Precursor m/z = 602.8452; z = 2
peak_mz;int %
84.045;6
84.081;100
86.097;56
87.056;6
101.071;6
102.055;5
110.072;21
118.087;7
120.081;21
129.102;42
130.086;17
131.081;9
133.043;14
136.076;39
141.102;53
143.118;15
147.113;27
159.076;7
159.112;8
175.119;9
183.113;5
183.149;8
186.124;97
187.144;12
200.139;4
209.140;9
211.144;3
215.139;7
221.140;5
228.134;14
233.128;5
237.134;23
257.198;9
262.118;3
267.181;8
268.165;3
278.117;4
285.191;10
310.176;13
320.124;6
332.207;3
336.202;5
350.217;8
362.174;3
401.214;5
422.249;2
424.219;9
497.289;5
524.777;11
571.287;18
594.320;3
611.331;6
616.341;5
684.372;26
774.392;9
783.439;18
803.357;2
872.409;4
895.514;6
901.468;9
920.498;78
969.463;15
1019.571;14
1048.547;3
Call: (cam)-KVHVIFNYK
Certainty: 80%
Other candidates: K(cam)VHVIFNYK [10%]
Taxon: Mus musculus; Neutral mass: 1203.676 Da
Peak identities, assuming the first: 147.113: y1, 310.176: y2, 424.219: y3, 571.287: y4, 684.372: y5, 783.439: y6, 920.498: y7, 1019.571: y8, 186.124: b1, 285.191: b2, 422.249: b3, 895.514: b7, 129.102: y1-H2O, 130.086: y1-NH3, 267.181: b2-H2O, 268.165: b2-NH3, 257.198: a2, 209.140: internal VH-CO, 237.134: internal VH, 262.118: internal FN, 336.202: internal VHV, 350.217: internal HVI, 497.289: internal HVIF, 84.081: immonium K-NH3, 86.097: immonium L/I, 87.056: immonium N, 110.072: immonium H, 120.081: immonium F, 136.076: immonium Y

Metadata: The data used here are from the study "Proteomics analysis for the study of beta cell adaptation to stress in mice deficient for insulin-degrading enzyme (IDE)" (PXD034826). Derived from Mus musculus. Sample details: strain: NOD; material: pancreatic islets. The protease here was trypsin. Mass spectrometer used: timsTOF. These are deconvoluted peaks, so an ion of higher charge, the precursor included, can appear at its 1+ m/z.